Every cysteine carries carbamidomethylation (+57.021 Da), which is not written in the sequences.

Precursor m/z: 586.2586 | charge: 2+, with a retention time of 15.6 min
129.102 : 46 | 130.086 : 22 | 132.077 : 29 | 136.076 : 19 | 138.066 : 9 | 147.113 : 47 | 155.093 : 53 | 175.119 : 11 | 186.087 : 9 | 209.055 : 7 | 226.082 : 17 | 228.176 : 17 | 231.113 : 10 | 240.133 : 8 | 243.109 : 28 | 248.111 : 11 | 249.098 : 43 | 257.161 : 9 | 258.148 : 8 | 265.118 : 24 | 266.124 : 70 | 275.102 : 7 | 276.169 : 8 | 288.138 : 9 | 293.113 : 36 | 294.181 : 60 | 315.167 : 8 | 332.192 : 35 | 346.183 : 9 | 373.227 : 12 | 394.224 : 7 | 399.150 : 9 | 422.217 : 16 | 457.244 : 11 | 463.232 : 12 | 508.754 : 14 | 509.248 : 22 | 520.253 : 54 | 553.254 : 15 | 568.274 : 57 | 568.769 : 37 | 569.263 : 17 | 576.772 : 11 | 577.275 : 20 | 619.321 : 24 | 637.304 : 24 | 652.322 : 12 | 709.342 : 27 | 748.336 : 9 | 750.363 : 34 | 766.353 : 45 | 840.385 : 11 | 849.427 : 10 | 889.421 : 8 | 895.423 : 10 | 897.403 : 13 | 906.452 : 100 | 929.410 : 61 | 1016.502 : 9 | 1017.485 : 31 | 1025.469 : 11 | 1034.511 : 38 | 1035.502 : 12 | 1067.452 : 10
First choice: NQYEQYNGR, probability 99%
Mods: none
Elemental formula: C49H70N16O18
Explained intensity: 17%
Bond coverage: 6 of 8
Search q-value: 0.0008
From protein: Polymeric immunoglobulin receptor (PIGR, A0A9L0T780)
Assignments: y7 = 929.410, y6 = 766.353, b2 = 243.109, y5 = 637.304, y4 = 509.248, immonium Y = 136.076, b2-17 = 226.082, y1 = 175.119, y3 = 346.183, y6-18 = 748.336

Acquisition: Species of origin: Equus caballus. The sample: material: seminal plasma. The peptides come from proteins digested with trypsin. Spectra were acquired by HCD fragmentation; the instrument was Q Exactive HF.